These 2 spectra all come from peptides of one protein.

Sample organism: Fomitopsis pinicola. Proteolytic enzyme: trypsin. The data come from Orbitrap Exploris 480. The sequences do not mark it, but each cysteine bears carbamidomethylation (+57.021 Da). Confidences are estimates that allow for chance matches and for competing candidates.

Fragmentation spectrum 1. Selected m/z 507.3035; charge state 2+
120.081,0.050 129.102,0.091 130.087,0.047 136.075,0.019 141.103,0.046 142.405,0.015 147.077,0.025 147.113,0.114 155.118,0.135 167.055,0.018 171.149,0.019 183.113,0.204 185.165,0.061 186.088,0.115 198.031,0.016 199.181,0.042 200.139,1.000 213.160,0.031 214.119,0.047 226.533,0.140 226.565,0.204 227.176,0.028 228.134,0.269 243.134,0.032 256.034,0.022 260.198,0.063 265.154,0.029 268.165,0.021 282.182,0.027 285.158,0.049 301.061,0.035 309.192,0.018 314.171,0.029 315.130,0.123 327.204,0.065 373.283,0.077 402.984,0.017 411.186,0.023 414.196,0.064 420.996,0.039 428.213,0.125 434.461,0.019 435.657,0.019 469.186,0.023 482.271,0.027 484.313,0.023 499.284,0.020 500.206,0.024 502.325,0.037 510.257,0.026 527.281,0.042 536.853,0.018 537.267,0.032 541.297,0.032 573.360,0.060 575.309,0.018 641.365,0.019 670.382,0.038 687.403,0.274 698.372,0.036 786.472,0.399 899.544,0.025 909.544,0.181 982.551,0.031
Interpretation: NLVNAELLK 99%
Labelled peaks: 129.102 = y1-H2O+; 130.087 = y1-NH3+; 147.113 = y1+; 185.165 = internal LV-CO; 186.088 = internal NA; 199.181 = internal LL-CO; 200.139 = a2+; 213.160 = internal LV; 214.119 = internal VN; 227.176 = internal LL; 228.134 = b2+; 243.134 = internal EL; 260.198 = y2+; 285.158 = internal VNA; 309.192 = b3-H2O+; 314.171 = internal AEL; 315.130 = internal NAE; 327.204 = b3+; 373.283 = y3+; 414.196 = internal VNAE; 428.213 = internal NAEL; 484.313 = y4-H2O+; 502.325 = y4+; 573.360 = y5+; 670.382 = y6-NH3+; 687.403 = y6+; 786.472 = y7+

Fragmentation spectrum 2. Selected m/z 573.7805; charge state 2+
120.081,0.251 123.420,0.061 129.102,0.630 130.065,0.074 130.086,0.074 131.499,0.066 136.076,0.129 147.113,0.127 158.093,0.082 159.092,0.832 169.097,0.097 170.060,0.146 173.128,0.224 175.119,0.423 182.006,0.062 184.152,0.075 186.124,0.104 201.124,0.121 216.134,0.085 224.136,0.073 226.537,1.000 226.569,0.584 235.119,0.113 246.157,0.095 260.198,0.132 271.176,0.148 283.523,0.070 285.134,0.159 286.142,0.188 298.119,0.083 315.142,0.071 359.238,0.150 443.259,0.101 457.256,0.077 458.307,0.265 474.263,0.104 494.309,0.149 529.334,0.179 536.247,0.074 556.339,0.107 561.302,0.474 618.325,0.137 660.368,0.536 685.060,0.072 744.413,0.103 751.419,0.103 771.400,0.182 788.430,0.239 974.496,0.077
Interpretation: GDWQVSDIAR 99%
Labelled peaks: 158.093 = y1-NH3+; 159.092 = immonium W; 175.119 = y1+; 246.157 = y2+; 359.238 = y3+; 474.263 = y4+; 561.302 = y5+; 660.368 = y6+; 771.400 = y7-NH3+; 788.430 = y7+; 974.496 = y8+

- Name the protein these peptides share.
  Formate dehydrogenase (FOMPIDRAFT_1039841, S8G416, Fomitopsis schrenkii).

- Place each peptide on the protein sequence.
  GDWQVSDIAR (146-155), NLVNAELLK (235-243).

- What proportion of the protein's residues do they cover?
  Out of 358 residues, 19; that is 5%.